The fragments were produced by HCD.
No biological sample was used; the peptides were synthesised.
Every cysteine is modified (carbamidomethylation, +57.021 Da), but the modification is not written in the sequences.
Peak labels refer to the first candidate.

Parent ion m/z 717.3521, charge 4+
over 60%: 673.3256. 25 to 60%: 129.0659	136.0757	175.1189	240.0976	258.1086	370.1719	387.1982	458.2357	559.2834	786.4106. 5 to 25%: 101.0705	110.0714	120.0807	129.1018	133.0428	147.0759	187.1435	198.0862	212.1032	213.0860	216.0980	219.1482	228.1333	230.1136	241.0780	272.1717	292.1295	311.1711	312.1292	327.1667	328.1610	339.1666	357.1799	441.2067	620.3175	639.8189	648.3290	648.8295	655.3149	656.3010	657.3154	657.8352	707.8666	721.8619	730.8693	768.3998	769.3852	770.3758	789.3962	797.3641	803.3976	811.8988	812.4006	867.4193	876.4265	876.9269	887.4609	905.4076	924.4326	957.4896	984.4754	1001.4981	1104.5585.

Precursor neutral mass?
2865.379 Da, calculated as (m/z − 1.00728) × 4.

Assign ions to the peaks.
175.1189: y_1 +R | 387.1982: y_3 +PD | 458.2357: y_4 +A | 559.2834: y_5 +T | 673.3256: y_6 +N | 786.4106: y_7 +L | 887.4609: y_8 +T | 1001.4981: y_9 +N | 258.1086: b_2 +EQ | 357.1799: b_3 +V | 730.8693: b_13^2 | 812.4006: b_14^2 +Y | 876.4265: b_15^2 +Q | 370.1719: y_3-NH3 | 441.2067: y_4-NH3 | 655.3149: y_6-H2O | 656.3010: y_6-NH3 | 328.1610: y_6-H2O^2 | 768.3998: y_7-H2O | 769.3852: y_7-NH3 | 984.4754: y_9-NH3 | 240.0976: b_2-H2O | 339.1666: b_3-H2O | 797.3641: b_7-H2O | 648.3290: b_12-H2O^2 | 721.8619: b_13-H2O^2 | 803.3976: b_14-H2O^2 | 867.4193: b_15-H2O^2 | 230.1136: a_2 | 198.0862: internal-NT-H2O | 213.0860: internal-PD | 216.0980: internal-NT | 228.1333: internal-QV | 292.1295: internal-YQ | 312.1292: internal-SSH | 101.0705: imm(Q) | 110.0714: imm(H) | 120.0807: imm(F) | 136.0757: imm(Y) | 648.8295: b_12-H2O^2 isotope | 876.9269: b_15^2 isotope

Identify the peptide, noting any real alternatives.
  EQVFSSHIRATGFYQNNTLNTAPDR - 99%

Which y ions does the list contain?
y1, y3, y4, y5, y6, y7, y8 and y9.

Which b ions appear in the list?
b2, b3, b13, b14 and b15.